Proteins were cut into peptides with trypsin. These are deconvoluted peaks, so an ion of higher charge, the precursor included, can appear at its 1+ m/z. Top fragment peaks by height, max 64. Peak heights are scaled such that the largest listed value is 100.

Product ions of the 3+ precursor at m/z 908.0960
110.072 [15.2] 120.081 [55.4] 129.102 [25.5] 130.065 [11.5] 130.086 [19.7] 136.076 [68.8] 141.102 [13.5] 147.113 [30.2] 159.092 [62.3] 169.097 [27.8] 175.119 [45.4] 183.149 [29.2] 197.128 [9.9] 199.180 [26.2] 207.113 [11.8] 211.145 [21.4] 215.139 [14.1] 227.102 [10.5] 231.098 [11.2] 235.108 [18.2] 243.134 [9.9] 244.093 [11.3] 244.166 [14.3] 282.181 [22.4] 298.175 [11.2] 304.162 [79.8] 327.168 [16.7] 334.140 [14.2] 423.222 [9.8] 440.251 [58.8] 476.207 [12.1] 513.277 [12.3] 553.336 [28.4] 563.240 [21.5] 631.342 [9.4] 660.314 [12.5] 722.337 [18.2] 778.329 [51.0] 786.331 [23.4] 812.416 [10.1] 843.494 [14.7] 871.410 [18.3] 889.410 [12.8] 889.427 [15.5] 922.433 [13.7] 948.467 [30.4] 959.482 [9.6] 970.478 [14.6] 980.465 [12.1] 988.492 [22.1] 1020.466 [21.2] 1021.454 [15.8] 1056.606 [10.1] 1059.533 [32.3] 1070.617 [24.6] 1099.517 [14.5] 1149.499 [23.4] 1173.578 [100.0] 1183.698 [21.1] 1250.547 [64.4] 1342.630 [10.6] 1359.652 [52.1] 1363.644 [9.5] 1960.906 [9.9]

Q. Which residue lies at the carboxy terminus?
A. That is arginine (R).

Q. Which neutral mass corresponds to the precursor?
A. It comes to 2721.266 Da, via (m/z − 1.00728) × 3.

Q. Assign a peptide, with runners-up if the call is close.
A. RNEIM[Oxidation]QTVANWITELESQSGDER
Assignment confidence: 0.99
Lower-ranked matches: none

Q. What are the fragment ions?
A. 159.092 [imm(W)], 175.119 [y1], 197.128 [internal IT-H2O], 215.139 [internal IT], 231.098 [internal TE], 243.134 [internal EI], 244.093 [internal NE], 304.162 [y2], 476.207 [y4], 513.277 [b4], 563.240 [y5], 660.314 [b5], 778.329 [y7], 871.410 [b7-H2O], 889.427 [b7], 970.478 [b8-H2O], 988.492 [b8], 1020.466 [y9], 1059.533 [b9], 1149.499 [y10], 1173.578 [b10], 1250.547 [y11], 1342.630 [b11-NH3], 1359.652 [b11], 1363.644 [y12]